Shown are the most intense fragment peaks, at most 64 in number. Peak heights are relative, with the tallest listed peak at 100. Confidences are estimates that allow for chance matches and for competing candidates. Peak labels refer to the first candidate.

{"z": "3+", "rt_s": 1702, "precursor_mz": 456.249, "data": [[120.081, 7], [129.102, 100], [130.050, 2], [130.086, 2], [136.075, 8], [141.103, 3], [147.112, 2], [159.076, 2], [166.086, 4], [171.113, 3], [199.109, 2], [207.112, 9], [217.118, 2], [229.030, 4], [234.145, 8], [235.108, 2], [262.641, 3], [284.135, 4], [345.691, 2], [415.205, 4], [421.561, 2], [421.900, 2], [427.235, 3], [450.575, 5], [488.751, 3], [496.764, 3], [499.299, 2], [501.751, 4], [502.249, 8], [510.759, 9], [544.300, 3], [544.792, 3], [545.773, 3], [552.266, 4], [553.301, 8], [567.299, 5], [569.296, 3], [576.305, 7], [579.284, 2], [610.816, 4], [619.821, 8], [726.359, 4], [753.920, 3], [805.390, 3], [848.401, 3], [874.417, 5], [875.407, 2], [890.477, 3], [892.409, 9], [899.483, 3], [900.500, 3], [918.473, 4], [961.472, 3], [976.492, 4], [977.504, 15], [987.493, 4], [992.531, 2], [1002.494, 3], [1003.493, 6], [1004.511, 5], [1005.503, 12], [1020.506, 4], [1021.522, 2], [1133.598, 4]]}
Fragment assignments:
ion	m/z
y(2)	234.145
y(10)^2	576.305
y(11)^2	619.821
b(9)	1020.506
b(9)^2	510.759
b(10)	1133.598
b(10)^2	567.299
y(2)-NH3	217.118
y(9)-NH3	987.493
y(11)-H2O^2	610.816
b(2)-NH3	199.109
b(9)-H2O	1002.494
b(9)-NH3	1003.493
b(9)-H2O^2	501.751
b(9)-NH3^2	502.249
parent-NH3^3	450.575
immonium F	120.081
What it could be:
- KSFEDRVGTIKS (high)
Formula: C59H99N17O20; Theoretical neutral mass: 1365.7252 Da; Intensity explained: 24%; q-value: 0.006; Source protein: Tumor protein D54 (TPD52L2, O43399); Protein's organism: Homo sapiens

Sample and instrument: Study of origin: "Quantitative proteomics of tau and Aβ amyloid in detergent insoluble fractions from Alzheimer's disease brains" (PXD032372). The sample originates from Homo sapiens. The peptides result from digestion with Lys-N. Instrument: Orbitrap Eclipse, HCD.